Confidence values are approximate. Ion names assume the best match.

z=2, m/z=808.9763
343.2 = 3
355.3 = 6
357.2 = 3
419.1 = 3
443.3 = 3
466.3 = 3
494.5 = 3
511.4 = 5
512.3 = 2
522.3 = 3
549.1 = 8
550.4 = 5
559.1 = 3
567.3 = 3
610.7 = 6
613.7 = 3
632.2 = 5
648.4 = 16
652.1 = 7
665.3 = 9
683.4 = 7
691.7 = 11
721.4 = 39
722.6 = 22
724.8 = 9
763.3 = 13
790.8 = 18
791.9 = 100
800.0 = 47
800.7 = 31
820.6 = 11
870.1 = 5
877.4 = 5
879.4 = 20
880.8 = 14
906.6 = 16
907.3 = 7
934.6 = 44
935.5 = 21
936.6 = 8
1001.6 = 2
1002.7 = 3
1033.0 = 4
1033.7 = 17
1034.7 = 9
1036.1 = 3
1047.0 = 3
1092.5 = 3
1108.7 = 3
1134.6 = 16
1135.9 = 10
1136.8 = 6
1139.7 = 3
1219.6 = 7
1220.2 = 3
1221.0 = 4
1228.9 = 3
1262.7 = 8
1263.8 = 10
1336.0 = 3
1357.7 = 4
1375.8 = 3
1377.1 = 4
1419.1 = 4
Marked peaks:
y5 511.4
y7 721.4
y8 820.6
y9 934.6
y10 1033.7
y11 1134.6
y12 1262.7
y13 1375.8
b3 355.3
b6 683.4
b4-17 466.3
b5-17 567.3
b6-18 665.3
b8-17 879.4
precursor-18^2 800.0
y5 13C 512.3
y7 13C 722.6
y9 13C 935.5
y10 13C 1034.7
Assignment: QLLQTVNVPIIDGAK[Label:13C(6)15N(2)] [0.99]
Modifications: a heavy SILAC label on K15 | Explained intensity: 43% | Backbone bonds with an ion: 8 of 14 | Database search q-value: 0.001 | From protein: A-kinase anchor protein 12 (AKAP12, Q02952) | Observed mass: 1615.938 Da

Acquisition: This sample is of Homo sapiens origin. Sample conditions: strain: HEK293 Flp-In T-REx; material: GFP-Trap immunoprecipitate from whole-cell extract; treatment: doxycycline induction of GFP-tagged bait; time: 3 h induction; extract: SDS-PAGE gel slices, in-gel trypsin digest; mixed silac conditions: parental control cells (light), GFP-NHP2 (medium), GFP-GAR1 (heavy). Cleaved with trypsin. Acquisition was done on LTQ Orbitrap Elite. The fragment scans are low resolution (about ±0.5 m/z).